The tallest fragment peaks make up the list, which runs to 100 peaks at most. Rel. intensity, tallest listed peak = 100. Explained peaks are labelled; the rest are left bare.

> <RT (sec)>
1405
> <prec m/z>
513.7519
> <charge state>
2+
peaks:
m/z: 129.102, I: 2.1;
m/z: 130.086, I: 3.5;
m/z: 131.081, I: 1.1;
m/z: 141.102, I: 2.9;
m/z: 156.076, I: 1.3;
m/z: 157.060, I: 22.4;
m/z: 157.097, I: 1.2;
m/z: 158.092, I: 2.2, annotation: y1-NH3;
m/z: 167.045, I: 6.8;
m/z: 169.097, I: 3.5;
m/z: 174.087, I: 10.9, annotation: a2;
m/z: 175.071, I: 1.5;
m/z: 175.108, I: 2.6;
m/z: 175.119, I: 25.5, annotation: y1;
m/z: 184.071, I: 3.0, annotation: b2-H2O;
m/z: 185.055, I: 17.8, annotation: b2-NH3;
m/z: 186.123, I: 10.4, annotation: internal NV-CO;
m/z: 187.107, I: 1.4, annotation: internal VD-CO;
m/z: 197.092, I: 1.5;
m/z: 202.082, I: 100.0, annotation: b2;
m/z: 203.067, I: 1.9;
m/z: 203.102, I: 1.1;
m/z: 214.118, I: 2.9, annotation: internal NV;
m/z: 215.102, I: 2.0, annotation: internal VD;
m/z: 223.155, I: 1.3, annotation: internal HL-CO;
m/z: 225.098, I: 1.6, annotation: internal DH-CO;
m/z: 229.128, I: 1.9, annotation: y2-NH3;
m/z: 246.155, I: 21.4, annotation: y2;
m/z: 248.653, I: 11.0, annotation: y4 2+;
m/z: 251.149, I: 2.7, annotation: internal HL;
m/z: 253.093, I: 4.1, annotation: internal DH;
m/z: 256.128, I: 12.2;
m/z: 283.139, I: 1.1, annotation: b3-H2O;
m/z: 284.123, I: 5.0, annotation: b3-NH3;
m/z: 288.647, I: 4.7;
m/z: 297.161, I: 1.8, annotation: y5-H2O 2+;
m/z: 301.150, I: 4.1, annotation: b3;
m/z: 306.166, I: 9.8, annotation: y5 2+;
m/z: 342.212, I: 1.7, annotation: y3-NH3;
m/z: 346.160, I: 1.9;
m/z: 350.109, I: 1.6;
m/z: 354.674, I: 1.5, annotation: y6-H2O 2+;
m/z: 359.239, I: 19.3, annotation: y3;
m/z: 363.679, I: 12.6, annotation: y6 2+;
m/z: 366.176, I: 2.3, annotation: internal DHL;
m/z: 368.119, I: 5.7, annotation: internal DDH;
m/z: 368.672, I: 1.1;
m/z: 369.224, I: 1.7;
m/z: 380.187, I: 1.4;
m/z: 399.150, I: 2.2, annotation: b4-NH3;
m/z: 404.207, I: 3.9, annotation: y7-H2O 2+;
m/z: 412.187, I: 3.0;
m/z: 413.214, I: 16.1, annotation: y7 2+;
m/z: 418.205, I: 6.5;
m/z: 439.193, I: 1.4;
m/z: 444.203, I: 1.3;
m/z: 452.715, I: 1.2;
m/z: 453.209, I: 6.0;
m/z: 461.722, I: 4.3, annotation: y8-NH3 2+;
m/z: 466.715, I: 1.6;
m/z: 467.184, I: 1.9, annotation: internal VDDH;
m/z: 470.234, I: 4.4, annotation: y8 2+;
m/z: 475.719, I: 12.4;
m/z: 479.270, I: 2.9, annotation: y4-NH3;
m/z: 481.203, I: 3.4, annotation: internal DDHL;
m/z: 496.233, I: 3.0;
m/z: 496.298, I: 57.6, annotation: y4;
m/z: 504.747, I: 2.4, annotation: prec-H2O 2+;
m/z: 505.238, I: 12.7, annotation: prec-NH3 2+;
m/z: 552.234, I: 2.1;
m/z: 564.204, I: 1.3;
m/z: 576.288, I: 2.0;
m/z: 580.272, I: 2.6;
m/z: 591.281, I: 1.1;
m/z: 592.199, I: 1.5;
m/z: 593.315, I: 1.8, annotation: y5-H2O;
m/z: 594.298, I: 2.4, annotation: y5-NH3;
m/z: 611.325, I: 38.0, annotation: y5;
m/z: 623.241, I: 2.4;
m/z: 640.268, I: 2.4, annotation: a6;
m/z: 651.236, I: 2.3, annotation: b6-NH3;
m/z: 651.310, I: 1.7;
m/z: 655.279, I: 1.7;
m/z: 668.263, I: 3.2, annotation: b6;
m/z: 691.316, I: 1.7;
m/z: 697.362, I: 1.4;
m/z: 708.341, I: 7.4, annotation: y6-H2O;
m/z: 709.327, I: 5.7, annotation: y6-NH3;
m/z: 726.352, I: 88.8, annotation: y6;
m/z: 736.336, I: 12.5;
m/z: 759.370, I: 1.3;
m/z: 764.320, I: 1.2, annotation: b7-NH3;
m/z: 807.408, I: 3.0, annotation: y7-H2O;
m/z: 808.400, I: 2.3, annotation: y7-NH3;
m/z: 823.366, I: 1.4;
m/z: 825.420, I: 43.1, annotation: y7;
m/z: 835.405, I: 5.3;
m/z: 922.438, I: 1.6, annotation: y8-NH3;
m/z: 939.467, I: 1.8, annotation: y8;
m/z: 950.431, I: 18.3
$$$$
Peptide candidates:
  SNVDDHLAR - secure
Monoisotopic mass: 1025.4890 Da | Precursor mass error: +0.2 ppm | Cleavages seen: 8 of 8 | Observed mass: 1025.489 Da | Stretches of unproven order: none

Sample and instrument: The sample comes from Marchantia polymorpha. Protease: trypsin. These are HCD spectra acquired on Orbitrap Exploris 480.